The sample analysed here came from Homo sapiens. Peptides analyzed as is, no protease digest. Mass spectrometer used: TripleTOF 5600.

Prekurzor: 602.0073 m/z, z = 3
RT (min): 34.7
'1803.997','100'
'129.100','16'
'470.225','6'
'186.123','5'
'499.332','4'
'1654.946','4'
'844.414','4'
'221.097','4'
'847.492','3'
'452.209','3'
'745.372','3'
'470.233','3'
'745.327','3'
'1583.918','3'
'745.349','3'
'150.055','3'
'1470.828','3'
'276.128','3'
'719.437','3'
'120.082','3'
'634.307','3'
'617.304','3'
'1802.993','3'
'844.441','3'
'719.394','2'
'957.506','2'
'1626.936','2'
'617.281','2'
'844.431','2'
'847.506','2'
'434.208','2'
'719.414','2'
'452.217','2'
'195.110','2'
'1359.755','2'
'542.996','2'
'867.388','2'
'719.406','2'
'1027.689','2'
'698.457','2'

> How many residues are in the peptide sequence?
16 residues long.

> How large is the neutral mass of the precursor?
The value is 1803.000 Da, the product of (m/z − 1.00728) and 3.

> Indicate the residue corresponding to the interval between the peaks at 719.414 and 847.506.
A residue mass of 128.095, that of lysine (K), matches the observed gap of 128.092.

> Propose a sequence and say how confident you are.
(-17.03)-QTKEFQVLKSLGKLAM
Conf.: 0.99
Other possibilities: n/a

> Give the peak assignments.
150.055 (y1 +M), 221.097 (y2 +A), 719.414 (y7), 847.506 (y8 +K), 470.225 (b4), 617.304 (b5 +F), 745.349 (b6 +Q), 844.414 (b7 +V), 957.506 (b8 +L), 1470.828 (b13), 1583.918 (b14 +L), 1654.946 (b15 +A), 452.217 (b4-H2O), 1803.997 (prec), 120.082 (F immonium)

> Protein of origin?
Beta-galactoside alpha-2,6-sialyltransferase 1 (ST6GAL1, P15907), residues 41 to 56.